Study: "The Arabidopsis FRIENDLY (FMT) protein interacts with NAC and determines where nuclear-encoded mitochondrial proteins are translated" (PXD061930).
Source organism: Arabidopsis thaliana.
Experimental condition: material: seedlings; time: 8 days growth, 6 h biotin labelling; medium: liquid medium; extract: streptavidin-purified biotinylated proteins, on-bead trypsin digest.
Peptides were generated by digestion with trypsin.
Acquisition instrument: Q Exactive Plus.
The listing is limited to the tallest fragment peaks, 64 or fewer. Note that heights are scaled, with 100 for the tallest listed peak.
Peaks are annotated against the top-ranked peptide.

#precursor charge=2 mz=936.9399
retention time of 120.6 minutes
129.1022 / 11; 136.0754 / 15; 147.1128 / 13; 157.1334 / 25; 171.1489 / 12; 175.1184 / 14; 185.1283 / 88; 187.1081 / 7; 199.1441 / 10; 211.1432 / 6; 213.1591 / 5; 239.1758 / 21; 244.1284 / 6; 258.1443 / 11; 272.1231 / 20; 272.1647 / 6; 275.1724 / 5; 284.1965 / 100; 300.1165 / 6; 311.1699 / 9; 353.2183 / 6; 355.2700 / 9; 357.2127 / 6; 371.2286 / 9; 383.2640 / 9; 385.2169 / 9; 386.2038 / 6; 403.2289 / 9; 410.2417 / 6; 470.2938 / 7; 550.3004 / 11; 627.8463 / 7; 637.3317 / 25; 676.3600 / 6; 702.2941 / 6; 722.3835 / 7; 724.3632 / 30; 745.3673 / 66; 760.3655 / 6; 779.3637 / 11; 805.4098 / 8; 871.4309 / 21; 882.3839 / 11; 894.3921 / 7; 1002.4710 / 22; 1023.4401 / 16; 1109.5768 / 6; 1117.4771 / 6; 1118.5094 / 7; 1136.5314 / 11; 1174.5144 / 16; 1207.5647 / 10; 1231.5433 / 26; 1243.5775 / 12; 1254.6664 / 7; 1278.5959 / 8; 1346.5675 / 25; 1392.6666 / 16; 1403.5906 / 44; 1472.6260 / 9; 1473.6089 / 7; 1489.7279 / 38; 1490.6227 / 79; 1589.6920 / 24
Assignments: b3 284.1965 | b2 185.1283 | y14 1490.6227 | y13 1403.5906 | y6 724.3632 | y11 1231.5433 | a2 157.1334 | y5 637.3317 | y12 1346.5675 | y15 1589.6920 | b11 1002.4710 | y10 1174.5144 | y1 147.1128 | internal VV-CO 171.1489 | y1-H2O 129.1022 | y2-NH3 258.1443 | y4 550.3004 | internal VV 199.1441 | b4 383.2640 | y14-H2O 1472.6260 | a4 355.2700 | y3 403.2289 | y3-H2O 385.2169 | y14-NH3 1473.6089 | internal VS 187.1081 | b5 470.2938 | y13^2 702.2941 | y3-NH3 386.2038 | internal VSG 244.1284 | internal LV 213.1591 | y2 275.1724
Call: ALVVSGN[Deamidated]GGDMFSSFQQK
ID confidence: 0.99
PTMs: deamidation on N7
Calculated mass: 1871.8724 Da
Matched intensity: 62%
Cleavages seen: 14 of 17
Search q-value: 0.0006
Neutral mass: 1871.865 Da
Order taken from the database: A1-L2, G9-M11